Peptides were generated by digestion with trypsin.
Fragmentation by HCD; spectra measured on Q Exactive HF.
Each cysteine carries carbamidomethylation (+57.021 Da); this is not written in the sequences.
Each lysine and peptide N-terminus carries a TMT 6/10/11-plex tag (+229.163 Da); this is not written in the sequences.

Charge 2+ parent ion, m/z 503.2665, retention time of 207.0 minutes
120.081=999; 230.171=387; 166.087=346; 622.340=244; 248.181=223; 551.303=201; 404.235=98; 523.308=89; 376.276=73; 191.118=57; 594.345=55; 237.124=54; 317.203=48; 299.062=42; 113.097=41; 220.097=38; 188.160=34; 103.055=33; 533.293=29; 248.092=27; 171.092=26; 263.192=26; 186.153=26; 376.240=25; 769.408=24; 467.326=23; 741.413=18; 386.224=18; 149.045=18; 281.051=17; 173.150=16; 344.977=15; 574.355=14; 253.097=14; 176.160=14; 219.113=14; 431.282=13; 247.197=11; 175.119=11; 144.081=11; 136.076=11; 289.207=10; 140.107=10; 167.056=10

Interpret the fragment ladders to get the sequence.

The precursor appears at m/z 503.2665 with charge 2+; its neutral mass is 1004.518 Da.

b series, N-terminal end first, starting from the mass of a proton (1.007):
b1 317.203: +316.196 = S with the terminal +229.16
b2 404.235: +87.032 = S
b3 551.303: +147.068 = F
b4 622.340: +71.037 = A
b5 769.408: +147.068 = F
From the end of the b ladder to the whole peptide (MH+, less water): 218.11 = a gap that may be A + F (this step gives no order)

Together the steps give SSFAF{218.11}, with each open stretch written as its mass.

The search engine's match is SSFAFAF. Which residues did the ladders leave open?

- AF: calculated 218.106, observed 218.11
Its calculated mass is 1004.517 Da, and the precursor gives 1004.518.

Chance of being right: 99%
Fragment matches:
- 166.09: y1
- 237.12: y2
- 317.20: b1
- 404.24: b2
- 551.30: b3
- 622.34: b4
- 769.41: b5
- 219.11: y2-H2O
- 386.22: b2-H2O
- 533.29: b3-H2O
- 289.21: a1
- 376.24: a2
- 523.31: a3
- 594.35: a4
- 741.41: a5
- 120.08: F immonium
- 230.17: intact tag